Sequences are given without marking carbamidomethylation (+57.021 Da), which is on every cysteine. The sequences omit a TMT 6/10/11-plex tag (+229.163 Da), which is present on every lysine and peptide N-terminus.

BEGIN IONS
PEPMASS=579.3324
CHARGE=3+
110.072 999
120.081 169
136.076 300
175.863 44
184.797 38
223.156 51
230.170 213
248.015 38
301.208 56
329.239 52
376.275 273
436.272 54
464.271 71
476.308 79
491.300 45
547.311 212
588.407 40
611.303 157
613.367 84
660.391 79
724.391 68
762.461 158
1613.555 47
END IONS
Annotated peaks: 376.28 [y1 +K]; 491.30 [y2 +D]; 762.46 [y5 +GTL]; 301.21 [b1 +A]; 464.27 [b2 +Y]; 611.30 [b3 +M(ox)]; 724.39 [b4 +L]; 547.31 [b3-CH4SO]; 660.39 [b4-CH4SO]; 436.27 [a2]; 110.07 [immonium H]; 136.08 [immonium Y]; 230.17 [whole tag]
Leading candidate: AYM(ox)LHIGTLDK
Assignment confidence: 99%
Modifications: oxidation on M3; Monoisotopic mass: 1734.9744 Da; Precursor mass error: +0.5 ppm; Explained intensity: 81%; Bond coverage: 7 of 10; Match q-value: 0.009; Observed mass: 1734.975 Da

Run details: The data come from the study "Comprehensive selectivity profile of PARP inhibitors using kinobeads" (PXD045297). The origin of the sample is Homo sapiens. Experimental condition: material: lysate mix of HEK293, K-562, HepG2 cells and placenta; method: kinobeads pull-down, TMT labelled. Protein cleavage by trypsin.